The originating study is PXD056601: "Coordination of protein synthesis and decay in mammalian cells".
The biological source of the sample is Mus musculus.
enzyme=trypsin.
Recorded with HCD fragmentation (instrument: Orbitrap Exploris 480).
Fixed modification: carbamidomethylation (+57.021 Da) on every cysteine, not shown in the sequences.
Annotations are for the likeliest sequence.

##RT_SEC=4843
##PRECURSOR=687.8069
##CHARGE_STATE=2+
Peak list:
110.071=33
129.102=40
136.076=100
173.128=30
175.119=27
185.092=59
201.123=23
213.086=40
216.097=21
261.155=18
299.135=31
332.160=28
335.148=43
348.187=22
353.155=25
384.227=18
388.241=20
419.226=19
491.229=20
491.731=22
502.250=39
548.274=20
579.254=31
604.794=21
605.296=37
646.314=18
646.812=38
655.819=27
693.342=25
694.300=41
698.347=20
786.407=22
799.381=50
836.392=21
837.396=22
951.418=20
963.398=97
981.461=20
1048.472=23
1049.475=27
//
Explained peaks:
m/z 175.119: y_1
m/z 335.148: y_2
m/z 694.300: y_5
m/z 963.398: y_8
m/z 185.092: b_2
m/z 299.135: b_3
Peptide call: SPNIPGDFPDCR [99%]
Formula: C58H87N17O20S
Theoretical neutral mass: 1373.6034 Da
Precursor mass error: -3.0 ppm
Matched intensity: 24%
Backbone bonds with an ion: 6 of 11
Protein match: Processing of 1, ribonuclease P/MRP family, (S. cerevisiae) (Pop1, Q8K205)
Neutral mass: 1373.599 Da
Residues the ladder does not order: S1-P2, P5-D7, F8-D10
Apparently also in the isolation window: TNHIGHTGYLNTVTVSPDGSLCASGGK/4 at m/z 686.58, with b_2 216.097, y_3 261.155, y_4 348.187, b_3 353.155, y_5 419.226, y_6 579.254, y_9 836.392, y_10 951.418, y_11 1048.472